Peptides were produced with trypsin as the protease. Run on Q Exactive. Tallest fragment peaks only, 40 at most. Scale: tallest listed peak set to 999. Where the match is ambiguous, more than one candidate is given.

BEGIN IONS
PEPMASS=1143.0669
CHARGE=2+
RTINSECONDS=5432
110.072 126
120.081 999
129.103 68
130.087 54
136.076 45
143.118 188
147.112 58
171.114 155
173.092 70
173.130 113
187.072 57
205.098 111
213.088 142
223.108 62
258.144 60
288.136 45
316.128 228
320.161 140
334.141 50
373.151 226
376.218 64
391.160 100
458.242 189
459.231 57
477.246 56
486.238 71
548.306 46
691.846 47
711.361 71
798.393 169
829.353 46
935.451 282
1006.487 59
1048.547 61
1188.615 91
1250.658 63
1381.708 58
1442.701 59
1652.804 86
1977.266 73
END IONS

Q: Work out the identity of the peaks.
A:
imm H	110.072
imm F	120.081
y1-H2O	129.103
y1-NH3	130.087
imm Y	136.076
GI-CO internal	143.118
y1	147.112
GI internal	171.114
TA internal	173.092
b2	187.072
GF internal	205.098
y2-NH3	258.144
b3-H2O	316.128
b3	334.141
b4-H2O	373.151
y3	376.218
b4	391.160
b5-H2O	486.238
y5	548.306
y6	711.361
y7	798.393
y8	935.451
y9	1048.547
y11	1250.658
y15	1652.804

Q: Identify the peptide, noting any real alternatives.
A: EGFGIETGLMTTIHSYTATQK (prob. 99%)

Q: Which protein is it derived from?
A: Glyceraldehyde-3-phosphate dehydrogenase (HMPREF9195_01187, A0AA87NQA6, Treponema medium), residues 178 to 198 (other genes whose proteins hold it: 1).